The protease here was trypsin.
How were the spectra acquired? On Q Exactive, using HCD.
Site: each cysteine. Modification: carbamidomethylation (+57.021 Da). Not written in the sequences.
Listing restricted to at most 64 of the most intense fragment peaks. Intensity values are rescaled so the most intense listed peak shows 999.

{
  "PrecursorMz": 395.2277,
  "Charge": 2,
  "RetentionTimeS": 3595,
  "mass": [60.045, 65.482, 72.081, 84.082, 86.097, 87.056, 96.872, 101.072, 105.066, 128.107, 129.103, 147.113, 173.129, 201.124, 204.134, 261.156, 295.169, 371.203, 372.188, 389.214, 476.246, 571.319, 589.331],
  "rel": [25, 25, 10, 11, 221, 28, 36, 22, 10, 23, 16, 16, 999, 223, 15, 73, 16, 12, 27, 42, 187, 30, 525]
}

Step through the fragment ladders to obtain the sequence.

The precursor sits at m/z 395.2277 with charge 2+, so the neutral mass is 788.441 Da.

y series, C-terminal residue first, counted from water plus a proton (19.018):
y1 147.113: +128.095 = K
y2 204.134: +57.021 = G
y3 261.156: +57.022 = G
y4 389.214: +128.058 = Q
y5 476.246: +87.032 = S
y6 589.331: +113.085 = L/I
Interval from the last y ion to the full peptide (MH+): 200.12 = a gap (could be L/I + S, or T + V, in either order)

Reading, N- to C-terminus: [gap 200.12]LSQGGK (unresolved stretches are given as masses). L = Leu or Ile.

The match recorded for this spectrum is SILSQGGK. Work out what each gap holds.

- SI: calculated 200.116, observed 200.12
Peptide mass: 788.439 Da (calculated).

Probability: 0.99
Ion assignments: y1 = 147.113; y2 = 204.134; y3 = 261.156; y4 = 389.214; y5 = 476.246; y6 = 589.331; y6++ = 295.169; b2 = 201.124; y1-H2O = 129.103; y4-H2O = 371.203; y4-NH3 = 372.188; y6-H2O = 571.319; a1 = 60.045; a2 = 173.129; immonium K-NH3 = 84.082; immonium L/I = 86.097; immonium Q = 101.072